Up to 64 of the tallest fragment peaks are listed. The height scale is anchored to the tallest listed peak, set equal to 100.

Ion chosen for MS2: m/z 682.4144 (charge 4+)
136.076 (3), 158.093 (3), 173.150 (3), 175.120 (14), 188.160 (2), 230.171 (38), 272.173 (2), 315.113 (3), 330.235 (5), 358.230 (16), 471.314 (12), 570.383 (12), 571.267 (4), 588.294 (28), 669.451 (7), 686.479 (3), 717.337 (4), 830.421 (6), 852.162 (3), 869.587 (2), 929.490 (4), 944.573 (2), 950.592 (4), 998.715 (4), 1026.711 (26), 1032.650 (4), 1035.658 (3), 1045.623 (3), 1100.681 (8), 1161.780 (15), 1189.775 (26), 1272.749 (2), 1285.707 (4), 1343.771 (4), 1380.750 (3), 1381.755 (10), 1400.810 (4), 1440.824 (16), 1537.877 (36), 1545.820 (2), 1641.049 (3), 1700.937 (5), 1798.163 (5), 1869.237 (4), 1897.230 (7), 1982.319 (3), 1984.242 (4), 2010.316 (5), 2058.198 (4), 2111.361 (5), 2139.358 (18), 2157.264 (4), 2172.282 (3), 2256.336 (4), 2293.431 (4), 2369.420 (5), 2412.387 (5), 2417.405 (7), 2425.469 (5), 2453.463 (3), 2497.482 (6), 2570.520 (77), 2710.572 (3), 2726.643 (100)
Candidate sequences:
- [TMT6plex]-QIVVK[TMT6plex]YPPGK[TMT6plex]VIEPGC[Carbamidomethyl]VR (prob. 0.99)
Calculated mass: 2725.6285 Da
Explained intensity: 73%
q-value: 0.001
Protein match: DnaJ homolog subfamily A member 2 (DNAJA2, O60884)
Location: 293-310
Species: Homo sapiens
Fragment ions: 2726.643 prec; 230.171 whole tag; 1537.877 y12; 588.294 y5; 1189.775 b6; 1026.711 b5; 2139.358 b13; 1440.824 y11; 358.230 b1; 1161.780 a6; 175.120 y1; 570.383 b3; 471.314 b2; 669.451 b4; 1897.230 b11; 830.421 y7; 2010.316 b12; 2369.420 y17; 2425.469 a16; 1798.163 b10; 1700.937 y13; 330.235 a1; 2111.361 a13; 1869.237 a11; 2058.198 y14; 571.267 y5-NH3; 1343.771 y10; 2293.431 b15; 929.490 y8; 717.337 y6; 998.715 a5; 2256.336 y16; 2157.264 y15; 315.113 internal-PGC[Carbamidomethyl]; 136.076 imm Y; 1982.319 a12; 2453.463 b16; 158.093 y1-NH3

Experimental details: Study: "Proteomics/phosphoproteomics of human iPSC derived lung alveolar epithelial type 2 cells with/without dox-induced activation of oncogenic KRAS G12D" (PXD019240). Taxon: Homo sapiens. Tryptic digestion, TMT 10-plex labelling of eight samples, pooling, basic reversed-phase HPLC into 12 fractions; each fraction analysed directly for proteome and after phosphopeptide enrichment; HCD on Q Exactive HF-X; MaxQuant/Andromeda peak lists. Recorded for this sample: strain: iPSC line with NKX2-1 GFP and SFTPC tdTomato reporters; material: iPSC-derived alveolar epithelial type 2 cells; genotype: doxycycline-inducible KRAS G12D in AAVS1; extract: whole proteome; tmt mix: doxycycline vs vehicle. The protease used was trypsin. Spectrometer: Q Exactive HF-X. The peak lists were processed by MaxQuant, which moves fragments of known charge to their 1+ m/z.